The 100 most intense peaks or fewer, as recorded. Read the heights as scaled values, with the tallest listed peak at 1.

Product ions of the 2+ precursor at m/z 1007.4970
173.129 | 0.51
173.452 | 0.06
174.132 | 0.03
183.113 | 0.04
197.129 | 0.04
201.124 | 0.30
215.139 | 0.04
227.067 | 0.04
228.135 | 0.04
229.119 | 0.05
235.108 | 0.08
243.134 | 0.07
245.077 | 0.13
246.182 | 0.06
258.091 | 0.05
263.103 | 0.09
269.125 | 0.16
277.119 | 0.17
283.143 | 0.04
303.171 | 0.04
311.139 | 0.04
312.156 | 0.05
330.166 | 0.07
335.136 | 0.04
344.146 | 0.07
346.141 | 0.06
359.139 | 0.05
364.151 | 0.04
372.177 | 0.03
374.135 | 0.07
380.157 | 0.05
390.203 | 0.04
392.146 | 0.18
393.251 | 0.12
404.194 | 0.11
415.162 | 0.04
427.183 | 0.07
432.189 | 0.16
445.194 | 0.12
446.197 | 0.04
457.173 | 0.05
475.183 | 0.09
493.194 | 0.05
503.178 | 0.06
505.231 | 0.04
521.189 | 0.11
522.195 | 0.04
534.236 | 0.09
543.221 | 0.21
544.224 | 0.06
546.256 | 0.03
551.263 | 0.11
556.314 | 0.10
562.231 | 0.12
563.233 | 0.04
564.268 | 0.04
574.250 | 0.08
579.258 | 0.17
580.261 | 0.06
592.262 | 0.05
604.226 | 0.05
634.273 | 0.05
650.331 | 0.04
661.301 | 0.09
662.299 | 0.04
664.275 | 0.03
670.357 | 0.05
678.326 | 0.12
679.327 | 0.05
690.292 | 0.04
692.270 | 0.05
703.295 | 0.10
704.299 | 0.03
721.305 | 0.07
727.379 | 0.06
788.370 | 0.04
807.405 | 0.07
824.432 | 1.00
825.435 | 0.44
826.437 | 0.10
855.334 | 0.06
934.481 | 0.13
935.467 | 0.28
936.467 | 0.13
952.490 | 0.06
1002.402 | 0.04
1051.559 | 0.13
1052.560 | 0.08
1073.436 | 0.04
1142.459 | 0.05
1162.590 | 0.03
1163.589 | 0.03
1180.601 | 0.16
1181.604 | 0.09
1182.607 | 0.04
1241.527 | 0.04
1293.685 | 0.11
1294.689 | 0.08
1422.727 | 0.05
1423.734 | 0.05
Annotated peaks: 824.43 (y7+), 173.13 (a2+), 825.44 (y7+ isotope), 201.12 (b2+), 935.47 (y8-NH3+), 392.15 (internal EDF), 579.26 (internal PGNYF), 277.12 (internal FE), 269.13 (internal PGN), 432.19 (internal PGNY), 1180.60 (y10+), 936.47 (y8-NH3+ isotope), 1051.56 (y9+), 245.08 (internal ED), 445.19 (b4+), 393.25 (y3+), 678.33 (internal PGNYFV), 1293.69 (y11+), 521.19 (internal EDFE), 556.31 (y4+), 703.30 (b6-H2O+), 826.44 (y7+ 2nd isotope), 1181.60 (y10+ isotope), 263.10 (internal DF), 574.25 (b5-H2O+), 235.11 (internal DF-CO), 1294.69 (y11+ isotope), 1052.56 (y9+ isotope), 807.41 (y7-NH3+), 243.13 (internal EI), 721.31 (b6+), 344.15 (internal VED), 374.14 (internal EDF-H2O), 330.17 (b3+), 427.18 (b4-H2O+), 580.26 (internal PGNYF isotope), 727.38 (y6+), 246.18 (y2+), 952.49 (y8+), 1422.73 (y12+), 679.33 (internal PGNYFV isotope), 312.16 (b3-H2O+), 670.36 (y5+), 1423.73 (y12+ isotope), 592.26 (b5+), 229.12 (internal VE), 1182.61 (y10+ 2nd isotope), 311.14 (internal YF), 564.27 (a5+), 227.07 (internal ED-H2O), 505.23 (internal DFEI), 183.11 (b2-H2O+), 390.20 (internal FEI), 522.20 (internal EDFE isotope), 215.14 (internal EI-CO), 335.14 (internal GNY), 446.20 (b4+ isotope), 283.14 (internal QPG), 228.14 (internal VQ), 1163.59 (y10-H2O+ isotope), 372.18 (internal EIE), 704.30 (b6-H2O+ isotope), 174.13 (a2+ isotope), 1162.59 (y10-H2O+)
Peptide call: TVEDFEIEVQPGNYFVK (confidence 99%)
Modifications: none | Elemental formula: C93H136N20O30 | Precursor mass error: +3.1 ppm | Matched intensity: 76% | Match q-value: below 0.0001 | Source protein: YARHG domain-containing protein (HMPREF0397_1238, D5RDF3) | Position in protein: 196-212 | Organism: Fusobacterium nucleatum | Neutral mass: 2012.979 Da

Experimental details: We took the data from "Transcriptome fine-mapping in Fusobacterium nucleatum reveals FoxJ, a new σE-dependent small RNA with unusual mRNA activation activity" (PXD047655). The sample was obtained from Fusobacterium nucleatum subsp. nucleatum ATCC 23726. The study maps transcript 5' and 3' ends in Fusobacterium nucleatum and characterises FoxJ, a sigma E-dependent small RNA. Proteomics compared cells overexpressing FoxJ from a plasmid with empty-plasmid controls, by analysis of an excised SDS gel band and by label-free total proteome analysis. Sample details: strain: ATCC 23726; material: cells; genome: NZ_CP028109.1. Proteolysis: trypsin. Peptides were fragmented with HCD and the spectra were recorded on Orbitrap Fusion.